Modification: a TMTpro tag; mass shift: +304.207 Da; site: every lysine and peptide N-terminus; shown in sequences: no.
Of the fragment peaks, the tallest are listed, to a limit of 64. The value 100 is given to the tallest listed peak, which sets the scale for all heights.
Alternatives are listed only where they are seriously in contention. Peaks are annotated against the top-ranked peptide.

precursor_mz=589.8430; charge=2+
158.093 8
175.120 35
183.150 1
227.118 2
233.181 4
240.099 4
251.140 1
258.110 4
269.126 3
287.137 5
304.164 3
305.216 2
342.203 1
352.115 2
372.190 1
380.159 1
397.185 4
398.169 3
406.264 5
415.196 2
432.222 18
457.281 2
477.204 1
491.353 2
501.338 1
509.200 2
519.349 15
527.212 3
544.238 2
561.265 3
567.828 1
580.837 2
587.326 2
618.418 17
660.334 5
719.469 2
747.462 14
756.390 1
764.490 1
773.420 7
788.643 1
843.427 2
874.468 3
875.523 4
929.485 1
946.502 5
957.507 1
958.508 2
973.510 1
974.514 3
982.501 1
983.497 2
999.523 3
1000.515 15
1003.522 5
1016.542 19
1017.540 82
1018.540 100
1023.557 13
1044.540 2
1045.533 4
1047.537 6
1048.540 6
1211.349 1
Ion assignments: y1 +R at 175.120, y2 +E at 304.164, y3 +Q at 432.222, y4 +E at 561.265, y5 +V at 660.334, y6 +L at 773.420, b1 +T at 406.264, b2 +L at 519.349, b3 +V at 618.418, b4 +E at 747.462, b5 +Q at 875.523, y1-NH3 at 158.093, y2-NH3 at 287.137, y3-NH3 at 415.196, y4-NH3 at 544.238, y6-NH3 at 756.390, b2-H2O at 501.338, a2 at 491.353, a4 at 719.469, precursor-H2O 2+ at 580.837, int. LVE at 342.203, cleaved tag at 305.216
Possible identities:
1) TLVEQER (0.99)
Modifications: only the fixed ones | Elemental formula: C44[13C]7H88N12[15N]2O17 | Precursor error: +7.4 ppm | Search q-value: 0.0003 | Precursor neutral mass: 1177.671 Da

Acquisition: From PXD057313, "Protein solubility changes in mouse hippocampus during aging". Sample from Mus musculus. The sample: run type: fraction series; material: hippocampus; fraction: 27. Protein cleavage by trypsin. Recorded with HCD fragmentation (instrument: Orbitrap Exploris 480).